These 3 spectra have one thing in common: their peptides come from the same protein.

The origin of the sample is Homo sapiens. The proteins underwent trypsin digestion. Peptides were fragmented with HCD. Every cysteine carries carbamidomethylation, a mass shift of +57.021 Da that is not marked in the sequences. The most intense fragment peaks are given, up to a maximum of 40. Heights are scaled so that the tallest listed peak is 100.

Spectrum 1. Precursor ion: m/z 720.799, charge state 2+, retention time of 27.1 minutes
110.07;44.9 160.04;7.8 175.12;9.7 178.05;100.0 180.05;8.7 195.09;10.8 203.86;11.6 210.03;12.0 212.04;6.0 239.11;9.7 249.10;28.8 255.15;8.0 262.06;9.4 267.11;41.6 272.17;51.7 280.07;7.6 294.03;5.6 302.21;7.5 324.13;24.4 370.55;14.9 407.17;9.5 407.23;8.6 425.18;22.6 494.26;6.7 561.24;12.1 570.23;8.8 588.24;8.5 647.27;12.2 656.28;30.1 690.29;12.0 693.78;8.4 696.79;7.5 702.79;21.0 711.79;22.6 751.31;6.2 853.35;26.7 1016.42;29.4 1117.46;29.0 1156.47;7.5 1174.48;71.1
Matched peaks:
| m/z | ion |
|---|---|
| 110.07 | H immonium |
| 175.12 | y1 |
| 195.09 | int. HG |
| 239.11 | a2 |
| 249.10 | b2-H2O |
| 255.15 | y2-NH3 |
| 267.11 | b2 |
| 272.17 | y2 |
| 324.13 | b3 |
| 407.17 | b4-H2O |
| 425.18 | b4 |
| 561.24 | y4 |
| 570.23 | b5-H2O |
| 588.24 | b5 |
| 647.27 | y10-H2O++ |
| 656.28 | y10++ |
| 690.29 | y5 |
| 711.79 | precursor-H2O++ |
| 751.31 | b6 |
| 853.35 | y6 |
| 1016.42 | y7 |
| 1117.46 | y8 |
| 1156.47 | y9-H2O |
| 1174.48 | y9 |
Rank 1: (ac)-SHGTYYECEPR 0.99

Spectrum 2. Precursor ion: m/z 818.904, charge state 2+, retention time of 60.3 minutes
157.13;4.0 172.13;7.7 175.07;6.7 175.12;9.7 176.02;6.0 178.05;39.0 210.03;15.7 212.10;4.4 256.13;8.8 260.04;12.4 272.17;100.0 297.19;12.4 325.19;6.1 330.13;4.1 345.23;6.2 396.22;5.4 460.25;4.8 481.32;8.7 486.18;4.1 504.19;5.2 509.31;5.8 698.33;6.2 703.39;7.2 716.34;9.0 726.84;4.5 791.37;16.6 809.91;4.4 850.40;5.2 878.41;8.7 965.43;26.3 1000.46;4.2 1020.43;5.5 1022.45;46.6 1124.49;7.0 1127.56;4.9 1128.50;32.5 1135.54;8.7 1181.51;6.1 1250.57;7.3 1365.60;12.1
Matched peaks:
| m/z | ion |
|---|---|
| 157.13 | a2 |
| 175.07 | int. SS |
| 175.12 | y1 |
| 212.10 | int. GPG |
| 272.17 | y2 |
| 325.19 | int. LGPG |
| 396.22 | b5 |
| 481.32 | a6 |
| 509.31 | b6 |
| 698.33 | y13++ |
| 726.84 | y14++ |
| 791.37 | y7 |
| 878.41 | y8 |
| 965.43 | y9 |
| 1128.50 | y10 |
Rank 1: ALGPGIYSSPGSYDPR 0.99

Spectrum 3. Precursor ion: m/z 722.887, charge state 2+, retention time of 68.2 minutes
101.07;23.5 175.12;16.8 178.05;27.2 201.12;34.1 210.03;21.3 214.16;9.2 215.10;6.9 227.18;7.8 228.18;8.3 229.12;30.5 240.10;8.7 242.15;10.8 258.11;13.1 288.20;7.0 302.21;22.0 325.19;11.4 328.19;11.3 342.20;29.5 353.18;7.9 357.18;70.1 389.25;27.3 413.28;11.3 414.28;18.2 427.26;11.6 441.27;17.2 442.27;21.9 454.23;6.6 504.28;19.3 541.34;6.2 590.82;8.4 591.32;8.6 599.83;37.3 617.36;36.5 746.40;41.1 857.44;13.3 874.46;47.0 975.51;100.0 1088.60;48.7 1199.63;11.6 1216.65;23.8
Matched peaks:
| m/z | ion |
|---|---|
| 101.07 | Q immonium |
| 175.12 | y1 |
| 201.12 | a2 |
| 214.16 | int. QL-CO |
| 229.12 | b2 |
| 240.10 | int. EQ-H2O |
| 242.15 | int. QL |
| 258.11 | int. EQ |
| 288.20 | y2 |
| 357.18 | b3 |
| 389.25 | y3 |
| 504.28 | y4 |
| 599.83 | y10-H2O++ |
| 617.36 | y5 |
| 746.40 | y6 |
| 857.44 | y7-NH3 |
| 874.46 | y7 |
| 975.51 | y8 |
| 1088.60 | y9 |
| 1199.63 | y10-NH3 |
| 1216.65 | y10 |
Rank 1: VEQLTQELDTLR 0.99

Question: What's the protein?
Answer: CCAAT/enhancer-binding protein epsilon (CEBPE, Q15744).

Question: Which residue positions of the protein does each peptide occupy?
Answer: SHGTYYECEPR (2-12), ALGPGIYSSPGSYDPR (101-116), VEQLTQELDTLR (250-261).

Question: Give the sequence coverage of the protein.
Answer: The coverage comes to 39 of 281 residues, or 14%.